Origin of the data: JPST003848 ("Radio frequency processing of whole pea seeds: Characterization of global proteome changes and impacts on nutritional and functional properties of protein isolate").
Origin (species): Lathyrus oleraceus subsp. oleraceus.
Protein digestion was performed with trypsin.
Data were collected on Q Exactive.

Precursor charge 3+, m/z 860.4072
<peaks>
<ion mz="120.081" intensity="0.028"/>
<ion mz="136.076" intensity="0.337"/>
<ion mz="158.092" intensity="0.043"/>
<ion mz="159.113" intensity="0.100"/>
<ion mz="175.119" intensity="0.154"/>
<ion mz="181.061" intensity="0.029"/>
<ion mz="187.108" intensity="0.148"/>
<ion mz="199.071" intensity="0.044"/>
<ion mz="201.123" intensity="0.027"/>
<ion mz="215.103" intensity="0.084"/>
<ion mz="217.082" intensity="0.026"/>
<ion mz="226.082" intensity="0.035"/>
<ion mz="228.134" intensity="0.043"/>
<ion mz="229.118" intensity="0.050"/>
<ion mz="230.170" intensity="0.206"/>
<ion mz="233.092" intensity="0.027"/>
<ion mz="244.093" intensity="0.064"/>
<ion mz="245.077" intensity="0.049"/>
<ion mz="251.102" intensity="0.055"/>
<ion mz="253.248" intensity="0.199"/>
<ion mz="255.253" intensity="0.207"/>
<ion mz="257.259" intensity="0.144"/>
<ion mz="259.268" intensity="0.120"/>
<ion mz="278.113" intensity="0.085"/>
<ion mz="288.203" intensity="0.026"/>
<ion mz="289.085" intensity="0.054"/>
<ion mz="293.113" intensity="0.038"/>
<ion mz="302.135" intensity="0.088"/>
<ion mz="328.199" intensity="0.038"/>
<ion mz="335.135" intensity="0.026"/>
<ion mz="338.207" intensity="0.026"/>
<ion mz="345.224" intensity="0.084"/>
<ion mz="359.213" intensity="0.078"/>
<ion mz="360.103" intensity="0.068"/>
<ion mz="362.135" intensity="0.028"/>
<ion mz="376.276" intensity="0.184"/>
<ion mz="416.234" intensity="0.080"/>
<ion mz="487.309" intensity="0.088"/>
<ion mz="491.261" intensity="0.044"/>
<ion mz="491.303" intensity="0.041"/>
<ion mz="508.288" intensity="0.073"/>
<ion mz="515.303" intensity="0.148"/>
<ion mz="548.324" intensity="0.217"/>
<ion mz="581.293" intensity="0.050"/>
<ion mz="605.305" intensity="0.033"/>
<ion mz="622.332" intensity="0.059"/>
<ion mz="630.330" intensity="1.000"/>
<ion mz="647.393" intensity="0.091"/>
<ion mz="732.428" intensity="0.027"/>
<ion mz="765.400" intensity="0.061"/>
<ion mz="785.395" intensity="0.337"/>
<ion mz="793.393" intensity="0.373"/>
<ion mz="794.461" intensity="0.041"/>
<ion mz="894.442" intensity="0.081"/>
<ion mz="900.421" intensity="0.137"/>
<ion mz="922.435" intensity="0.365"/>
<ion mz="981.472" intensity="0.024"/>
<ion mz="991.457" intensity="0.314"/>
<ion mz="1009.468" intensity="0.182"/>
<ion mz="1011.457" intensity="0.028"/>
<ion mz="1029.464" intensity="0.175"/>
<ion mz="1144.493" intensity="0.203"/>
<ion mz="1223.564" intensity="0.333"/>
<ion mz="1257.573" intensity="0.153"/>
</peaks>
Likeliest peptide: (+229.16)-EGVDYESVDVLDEDYNYGLR
Est. probability: 99%
Close rivals: none found
Monoisotopic mass: 2578.1914 Da
Cleavages seen: 18 of 19
Source protein: Bifunctional monothiol glutaredoxin-S16 (KIW84_076692, A0A9D4VYI3)
Organism: Pisum sativum
Residues the ladder does not order: V8-D9
Marked peaks: 630.33 is b4+ | 793.39 is b5+ | 922.44 is b6+ | 136.08 is imm. Y | 785.40 is y6+ | 1223.56 is b9+ | 991.46 is b7-H2O+ | 230.17 is intact tag | 1144.49 is y9+ | 1009.47 is b7+ | 1029.46 is y8+ | 175.12 is y1+ | 1257.57 is y10+ | 187.11 is int SV | 515.30 is b3+ | 900.42 is y7+ | 159.11 is int SV-CO | 487.31 is a3+ | 302.14 is int SVD | 278.11 is int YN | 215.10 is int VD | 345.22 is y3+ | 894.44 is a6+ | 416.23 is b2+ | 359.21 is b1+ | 508.29 is y4+ | 360.10 is int DED | 765.40 is a5+ | 622.33 is y5+ | 229.12 is int LD | 245.08 is int DE | 199.07 is int ES-H2O | 491.26 is y4-NH3+ | 158.09 is y1-NH3+ | 293.11 is int YE | 328.20 is y3-NH3+ | 605.31 is y5-NH3+ | 1011.46 is y8-H2O+ | 201.12 is int LD-CO | 335.14 is int NYG | 217.08 is int ES | 288.20 is y2+ | 981.47 is a7+